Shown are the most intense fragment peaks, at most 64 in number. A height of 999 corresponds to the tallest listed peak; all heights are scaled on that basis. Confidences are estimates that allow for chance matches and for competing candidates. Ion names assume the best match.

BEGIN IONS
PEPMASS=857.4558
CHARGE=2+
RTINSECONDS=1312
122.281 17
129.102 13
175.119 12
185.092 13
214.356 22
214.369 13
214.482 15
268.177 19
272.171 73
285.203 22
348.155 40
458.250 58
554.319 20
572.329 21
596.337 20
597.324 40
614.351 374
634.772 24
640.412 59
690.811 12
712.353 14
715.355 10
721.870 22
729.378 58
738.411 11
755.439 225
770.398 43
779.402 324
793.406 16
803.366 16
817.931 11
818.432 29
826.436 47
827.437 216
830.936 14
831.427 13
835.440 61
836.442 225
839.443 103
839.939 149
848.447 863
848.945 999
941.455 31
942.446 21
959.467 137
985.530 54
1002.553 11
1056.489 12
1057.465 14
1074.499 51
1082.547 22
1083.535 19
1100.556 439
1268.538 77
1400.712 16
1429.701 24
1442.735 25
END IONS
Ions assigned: parent-NH3(2+) at 848.945; parent-H2O(2+) at 848.447; b9 at 1100.556; y4 at 614.351; b6 at 755.439; y7 at 959.467; y2 at 272.171; b5 at 640.412; y5 at 729.378; b8 at 985.530; y8 at 1074.499; b12(2+) at 770.398; y4-NH3 at 597.324; y7-H2O at 941.455; b11 at 1442.735; y11 at 1429.701; b11(2+) at 721.870; b2 at 285.203; b9-H2O at 1082.547; y7-NH3 at 942.446; y4-H2O at 596.337; b9-NH3 at 1083.535; b2-NH3 at 268.177; y12(2+) at 793.406; y8-NH3 at 1057.465; y5-NH3 at 712.353; y1 at 175.119; y8-H2O at 1056.489; b6-NH3 at 738.411; y11(2+) at 715.355
Proposed sequence: KRLIEDTEDWRPR
ID confidence: confident
Other contenders: none
Mods: none
Monoisotopic mass: 1712.8958 Da
Mass error: +0.7 ppm
Matched intensity: 70%
Cleavages seen: 8 of 12
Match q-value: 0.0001
Protein match: PDZ and LIM domain protein 5 (PDLIM5, Q96HC4)
Position in protein: 262-274
Residues the ladder does not order: L3-E5, T7-E8, W10-R11

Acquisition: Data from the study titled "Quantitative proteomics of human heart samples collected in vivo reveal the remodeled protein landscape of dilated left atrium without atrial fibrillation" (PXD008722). Material from Homo sapiens was analysed. Enzymatic digestion was performed using trypsin. Acquisition details: instrument Q Exactive, fragmentation HCD.